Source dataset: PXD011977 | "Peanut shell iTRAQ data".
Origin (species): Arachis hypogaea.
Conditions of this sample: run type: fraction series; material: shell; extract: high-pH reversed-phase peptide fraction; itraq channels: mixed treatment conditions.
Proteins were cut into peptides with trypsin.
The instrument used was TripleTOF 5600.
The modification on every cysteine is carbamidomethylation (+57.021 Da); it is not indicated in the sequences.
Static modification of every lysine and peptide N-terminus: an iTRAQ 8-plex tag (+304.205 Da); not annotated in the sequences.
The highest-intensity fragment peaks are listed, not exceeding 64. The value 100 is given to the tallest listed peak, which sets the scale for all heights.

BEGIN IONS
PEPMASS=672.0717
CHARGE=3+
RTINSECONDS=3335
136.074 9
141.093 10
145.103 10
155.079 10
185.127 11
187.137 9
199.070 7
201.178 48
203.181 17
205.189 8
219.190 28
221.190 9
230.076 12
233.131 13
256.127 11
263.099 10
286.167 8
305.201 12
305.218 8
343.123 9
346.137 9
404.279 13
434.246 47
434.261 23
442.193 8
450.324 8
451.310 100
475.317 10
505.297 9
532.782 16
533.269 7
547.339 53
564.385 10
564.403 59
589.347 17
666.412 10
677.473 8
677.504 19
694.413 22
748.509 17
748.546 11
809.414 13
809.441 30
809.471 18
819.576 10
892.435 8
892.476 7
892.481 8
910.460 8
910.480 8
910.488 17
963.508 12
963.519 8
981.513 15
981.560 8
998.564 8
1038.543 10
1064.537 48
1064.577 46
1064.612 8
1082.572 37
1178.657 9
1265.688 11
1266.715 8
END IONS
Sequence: ELFDTATLAALLK - 99%
PTMs: only the fixed ones; Theoretical neutral mass: 2013.1972 Da; Mass error: -1.9 ppm; Intensity explained: 43%; Bond coverage: 12 of 12; Neutral mass: 2013.193 Da; Order not shown by the fragments: none
Fragment annotation: 185.13 = int LA, 434.26 = b(1), 451.31 = y(1), 547.34 = b(2), 564.40 = y(2), 666.41 = a(3), 677.47 = y(3), 694.41 = b(3), 748.51 = y(4), 809.44 = b(4), 819.58 = y(5), 892.48 = b(5)-H2O, 910.48 = b(5), 963.51 = b(6)-H2O, 981.51 = b(6), 1064.54 = b(7)-H2O, 1082.57 = b(7)